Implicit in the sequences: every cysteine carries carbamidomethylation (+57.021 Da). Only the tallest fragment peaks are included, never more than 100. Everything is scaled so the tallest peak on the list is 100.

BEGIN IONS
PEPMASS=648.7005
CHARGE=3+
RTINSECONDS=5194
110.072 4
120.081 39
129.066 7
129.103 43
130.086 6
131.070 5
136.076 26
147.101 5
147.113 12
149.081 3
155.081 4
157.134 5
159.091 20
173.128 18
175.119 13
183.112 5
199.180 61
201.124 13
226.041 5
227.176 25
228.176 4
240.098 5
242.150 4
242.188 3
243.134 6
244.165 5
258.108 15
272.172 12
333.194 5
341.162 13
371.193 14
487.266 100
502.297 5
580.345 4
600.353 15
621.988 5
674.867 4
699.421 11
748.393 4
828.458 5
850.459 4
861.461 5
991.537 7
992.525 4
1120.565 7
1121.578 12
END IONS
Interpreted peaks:
* 129.103 = y1-H2O
* 130.086 = y1-NH3
* 136.076 = immonium Y
* 147.113 = y1
* 155.081 = int(PG)
* 159.091 = immonium W
* 199.180 = a2
* 227.176 = b2
* 240.098 = int(EQ-H2O)
* 242.150 = int(QI)
* 242.188 = int(IK)
* 243.134 = int(LE)
* 258.108 = int(EQ)
* 333.194 = y2
* 341.162 = int(PGW)
* 371.193 = int(LEQ)
* 487.266 = y4
* 600.353 = y5
* 699.421 = y6
* 828.458 = y7
* 850.459 = y14-H2O++
* 991.537 = y8
* 1120.565 = y9
Shortlist:
1. LLEQIKVEYEVLPGWK, probability 0.99
Modifications: none | Formula: C93H146N20O25 | Explained intensity: 69% | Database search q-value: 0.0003 | Source protein: Adenylosuccinate synthetase, chloroplastic (PURA, A0A3Q7IKN3) | Position in protein: 1007-1022 | Taxon: Solanum lycopersicum

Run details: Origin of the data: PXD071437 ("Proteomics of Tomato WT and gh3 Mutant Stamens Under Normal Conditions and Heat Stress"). The sample was taken from Solanum lycopersicum. Experimental condition: strain: Micro-Tom; material: stamens from 10 mm floral buds. Digested with trypsin. Spectra were acquired on Q Exactive.